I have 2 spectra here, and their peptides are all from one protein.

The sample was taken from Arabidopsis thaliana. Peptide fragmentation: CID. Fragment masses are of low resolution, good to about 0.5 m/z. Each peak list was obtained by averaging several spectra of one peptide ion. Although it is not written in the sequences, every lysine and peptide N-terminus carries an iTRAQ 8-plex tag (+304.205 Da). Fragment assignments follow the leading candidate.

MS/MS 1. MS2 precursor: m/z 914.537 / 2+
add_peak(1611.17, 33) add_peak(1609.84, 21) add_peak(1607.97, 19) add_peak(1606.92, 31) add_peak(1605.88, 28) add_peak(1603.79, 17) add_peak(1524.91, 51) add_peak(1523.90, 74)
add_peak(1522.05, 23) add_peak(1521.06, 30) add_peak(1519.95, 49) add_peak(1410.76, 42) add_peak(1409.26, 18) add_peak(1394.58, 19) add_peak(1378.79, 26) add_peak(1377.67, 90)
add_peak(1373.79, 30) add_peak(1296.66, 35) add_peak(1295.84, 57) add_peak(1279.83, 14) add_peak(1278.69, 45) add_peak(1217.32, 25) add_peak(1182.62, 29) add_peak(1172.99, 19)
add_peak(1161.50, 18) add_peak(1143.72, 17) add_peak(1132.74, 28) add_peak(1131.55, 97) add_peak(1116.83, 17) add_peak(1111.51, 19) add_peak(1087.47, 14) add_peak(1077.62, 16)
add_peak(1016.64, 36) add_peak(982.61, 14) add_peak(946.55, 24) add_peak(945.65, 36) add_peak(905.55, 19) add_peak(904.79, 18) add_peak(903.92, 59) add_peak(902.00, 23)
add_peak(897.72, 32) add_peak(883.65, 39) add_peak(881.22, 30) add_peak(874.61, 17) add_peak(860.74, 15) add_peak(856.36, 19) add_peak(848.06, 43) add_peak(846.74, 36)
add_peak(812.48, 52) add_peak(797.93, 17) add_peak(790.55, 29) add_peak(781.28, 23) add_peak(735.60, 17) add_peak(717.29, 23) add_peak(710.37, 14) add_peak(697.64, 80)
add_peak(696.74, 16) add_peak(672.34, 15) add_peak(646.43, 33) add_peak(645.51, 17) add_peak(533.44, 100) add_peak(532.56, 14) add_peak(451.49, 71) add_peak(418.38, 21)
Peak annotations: y1 451.49, y3 697.64, y4 812.48, y5 883.65, y6 982.61, y7 1111.51, y8 1182.62, y9 1295.84, y10 1410.76, b1 418.38, b2 533.44, b3 646.43, b4 717.29, b5 846.74, b6 945.65, b7 1016.64, b8 1131.55, b9 1278.69, b10 1377.67, y2-H2O 532.56, precursor-H2O^2 905.55, b6+i 946.55, b8+i 1132.74, b9+i 1279.83, y9+i 1296.66, b10+i 1378.79
Matches:
#1 LDLAEVADFVK, confident, 99%

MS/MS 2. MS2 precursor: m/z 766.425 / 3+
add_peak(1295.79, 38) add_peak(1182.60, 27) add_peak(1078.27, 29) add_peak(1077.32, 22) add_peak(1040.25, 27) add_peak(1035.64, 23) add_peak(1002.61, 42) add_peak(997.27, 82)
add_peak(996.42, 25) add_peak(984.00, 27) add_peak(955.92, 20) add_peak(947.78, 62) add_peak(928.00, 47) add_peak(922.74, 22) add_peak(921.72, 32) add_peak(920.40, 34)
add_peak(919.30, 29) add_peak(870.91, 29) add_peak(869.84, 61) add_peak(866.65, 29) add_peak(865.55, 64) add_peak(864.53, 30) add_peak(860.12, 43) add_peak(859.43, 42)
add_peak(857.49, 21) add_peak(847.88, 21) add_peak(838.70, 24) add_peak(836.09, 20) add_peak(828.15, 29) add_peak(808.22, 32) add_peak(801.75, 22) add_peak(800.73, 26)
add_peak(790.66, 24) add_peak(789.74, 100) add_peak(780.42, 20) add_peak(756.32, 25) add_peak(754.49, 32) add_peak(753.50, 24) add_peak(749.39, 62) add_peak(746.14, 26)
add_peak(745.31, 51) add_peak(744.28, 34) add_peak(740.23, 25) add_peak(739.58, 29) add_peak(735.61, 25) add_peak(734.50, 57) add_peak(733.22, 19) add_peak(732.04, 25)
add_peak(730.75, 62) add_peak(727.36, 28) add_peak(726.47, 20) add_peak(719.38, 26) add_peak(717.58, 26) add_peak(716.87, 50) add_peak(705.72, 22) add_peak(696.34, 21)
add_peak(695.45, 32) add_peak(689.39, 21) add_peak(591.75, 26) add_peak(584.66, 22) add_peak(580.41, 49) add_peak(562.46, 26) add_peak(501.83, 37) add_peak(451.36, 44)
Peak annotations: y1 451.36, y2 580.41, y3 695.45, y5 865.55, y6 1002.61, y6^2 501.83, y10^2 753.50, y14^2 947.78, b6 921.72, b7 1035.64, b8 1182.60, b9 1295.79, b10^2 716.87, b11^2 745.31, b13^2 859.43, y5+i 866.65, b6+i 922.74
Matches:
#1 VLSSTENFIHGLDEK, confident, 99%

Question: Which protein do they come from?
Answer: ATP-citrate synthase alpha chain protein 3 (ACLA-3, O80526).

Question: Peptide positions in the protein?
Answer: LDLAEVADFVK (76-86), VLSSTENFIHGLDEK (242-256).

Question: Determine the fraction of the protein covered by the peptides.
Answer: Covered residues: 26/424 (6%).